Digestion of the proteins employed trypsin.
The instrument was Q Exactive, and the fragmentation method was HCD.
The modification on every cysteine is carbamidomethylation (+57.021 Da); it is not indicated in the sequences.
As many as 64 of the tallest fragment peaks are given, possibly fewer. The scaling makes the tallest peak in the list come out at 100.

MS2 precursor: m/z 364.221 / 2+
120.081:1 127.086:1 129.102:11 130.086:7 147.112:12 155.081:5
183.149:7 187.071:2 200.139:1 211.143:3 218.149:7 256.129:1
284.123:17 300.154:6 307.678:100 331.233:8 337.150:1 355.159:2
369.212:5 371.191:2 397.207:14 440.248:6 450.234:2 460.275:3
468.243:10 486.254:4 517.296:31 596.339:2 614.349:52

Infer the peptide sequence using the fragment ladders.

Taking the precursor at m/z 364.221 with its charge of 2+, we get a neutral mass of 726.427 Da.

y series, read from the C-terminus, starting from water plus a proton (19.018):
y1 147.112: +128.094 = K
y2 218.149: +71.037 = A
y3 331.233: +113.084 = L/I
y 517.296: +186.063 = a gap consistent with W, or A + D, or E + G
y 614.349: +97.053 = P
What is left from the last y ion to MH+: 113.09 = L/I

The b series is read from the N-terminus and starts from a proton (1.007):
b2 211.143: +210.136 = a gap consistent with L/I + P
b 397.207: +186.064 = a gap consistent with W, or A + D, or E + G
Last b ion to whole peptide (MH+, less water): 312.22 = a mass that would fit R + R

These steps get as far as LP(186.064 Da)LAK, leaving the gaps open. Each L may be isoleucine.

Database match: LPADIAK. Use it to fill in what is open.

AD weighs 186.064, for the gap of 186.064.
The peptide's calculated mass is 726.428 Da.

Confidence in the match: probable
Marked peaks: 307.68 y6++, 614.35 y6, 517.30 y5, 284.12 internal PAD, 397.21 b4, 147.11 y1, 129.10 y1-H2O, 468.24 internal PADIA, 331.23 y3, 218.15 y2, 183.15 a2, 130.09 y1-NH3, 300.15 internal ADI, 369.21 a4, 211.14 b2, 371.19 internal ADIA, 596.34 y6-H2O, 187.07 internal AD, 200.14 y2-H2O